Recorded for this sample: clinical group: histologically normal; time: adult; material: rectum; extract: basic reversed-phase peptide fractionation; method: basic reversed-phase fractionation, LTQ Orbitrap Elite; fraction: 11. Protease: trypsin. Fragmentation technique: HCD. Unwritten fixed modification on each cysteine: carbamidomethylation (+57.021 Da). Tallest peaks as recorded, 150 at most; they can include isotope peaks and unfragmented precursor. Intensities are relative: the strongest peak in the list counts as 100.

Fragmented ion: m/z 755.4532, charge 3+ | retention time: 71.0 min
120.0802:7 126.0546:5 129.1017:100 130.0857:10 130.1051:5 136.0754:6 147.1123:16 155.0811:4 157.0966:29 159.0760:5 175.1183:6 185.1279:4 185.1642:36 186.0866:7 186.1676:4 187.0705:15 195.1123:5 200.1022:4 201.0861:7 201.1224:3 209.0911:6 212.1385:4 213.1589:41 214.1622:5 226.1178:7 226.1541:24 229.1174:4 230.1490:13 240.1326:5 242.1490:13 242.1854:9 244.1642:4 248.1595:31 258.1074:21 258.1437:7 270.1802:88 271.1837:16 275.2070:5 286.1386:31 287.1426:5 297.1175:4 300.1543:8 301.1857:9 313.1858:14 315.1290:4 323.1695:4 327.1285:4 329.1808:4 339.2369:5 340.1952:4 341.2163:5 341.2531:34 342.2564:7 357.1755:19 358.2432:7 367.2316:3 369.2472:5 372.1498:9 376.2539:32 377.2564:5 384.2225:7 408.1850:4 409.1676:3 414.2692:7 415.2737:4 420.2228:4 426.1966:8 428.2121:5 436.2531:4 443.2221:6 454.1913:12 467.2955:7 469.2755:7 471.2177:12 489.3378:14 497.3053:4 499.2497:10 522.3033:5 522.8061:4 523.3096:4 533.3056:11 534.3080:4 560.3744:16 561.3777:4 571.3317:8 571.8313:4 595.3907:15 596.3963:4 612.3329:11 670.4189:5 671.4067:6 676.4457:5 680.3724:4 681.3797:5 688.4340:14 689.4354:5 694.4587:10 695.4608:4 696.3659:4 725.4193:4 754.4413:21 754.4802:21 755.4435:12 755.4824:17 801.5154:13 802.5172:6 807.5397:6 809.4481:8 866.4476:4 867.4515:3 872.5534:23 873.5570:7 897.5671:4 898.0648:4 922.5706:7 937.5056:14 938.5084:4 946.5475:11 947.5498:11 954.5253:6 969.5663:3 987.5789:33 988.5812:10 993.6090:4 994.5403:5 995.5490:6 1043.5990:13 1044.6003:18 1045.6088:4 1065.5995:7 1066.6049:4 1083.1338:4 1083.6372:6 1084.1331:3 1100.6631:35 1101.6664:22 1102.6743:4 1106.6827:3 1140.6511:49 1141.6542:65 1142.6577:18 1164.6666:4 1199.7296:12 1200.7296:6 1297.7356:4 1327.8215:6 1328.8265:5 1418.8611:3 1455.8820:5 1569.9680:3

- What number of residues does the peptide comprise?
  It has 21 residues.

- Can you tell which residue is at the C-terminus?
  Residue: lysine (K).

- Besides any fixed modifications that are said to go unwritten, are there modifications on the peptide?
  None.

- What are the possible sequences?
  VGEANPKLQKVLDALQAIKTK
Confidence in the match: very high

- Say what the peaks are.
  a2: 129.10
VL internal: 213.16
VL-CO internal: 185.16
y10: 1100.66
KVL internal: 341.25
y9: 987.58
y3: 376.25
y2: 248.16
b3: 286.14
b2: 157.10
PK internal: 226.15
y8: 872.55
y10 isotope: 1101.67
GEA internal: 258.11
b4: 357.18
y1: 147.11
y5: 560.37
GE internal: 187.07
PKLQK internal: 595.39
ALQ internal: 313.19
b9: 937.51
y6: 688.43
y4: 489.34
y7: 801.52
LQ internal: 242.15
y2-H2O: 230.15
b5: 471.22
b5-NH3: 454.19
y11: 1199.73
prec^3: 755.44
b10^2: 533.31
y1-NH3: 130.09
y9 isotope: 988.58
PKLQKV internal: 694.46
GEAN internal: 372.15
KL internal: 242.19
b8: 809.45
LDA internal: 300.15
PKLQ internal: 467.30
AIKT internal: 414.27
KVL internal isotope: 342.26
ALQA internal: 384.22
a3: 258.14
y8 isotope: 873.56
AN internal: 186.09
y3-H2O: 358.24
EA internal: 201.09
b10: 1065.60
y10-NH3: 1083.64
y11 isotope: 1200.73
a5: 443.22
y7 isotope: 802.52
y12: 1327.82
y6-NH3: 671.41
y6-H2O: 670.42
y3 isotope: 377.26
GE-CO internal: 159.08
y12 isotope: 1328.83
a2 isotope: 130.11
PKL internal: 339.24
y6 isotope: 689.44
VL internal isotope: 214.16
DALQ internal: 428.21
y13: 1455.88
b3 isotope: 287.14
b9 isotope: 938.51
LD internal: 229.12
b11: 1164.67
VL-CO internal isotope: 186.17
EAN-H2O internal: 297.12
QA internal: 200.10
NPK internal: 340.20
PKLQK internal isotope: 596.40
y20^2: 1083.13
y10 2nd isotope: 1102.67
y16^2: 897.57
PKLQKV internal isotope: 695.46
b7: 696.37
a4: 329.18
AL internal: 185.13
EAN internal: 315.13
b10 isotope: 1066.60
AIKT internal isotope: 415.27
y16^2 isotope: 898.06
y5 isotope: 561.38
LD-CO internal: 201.12
y9-H2O: 969.57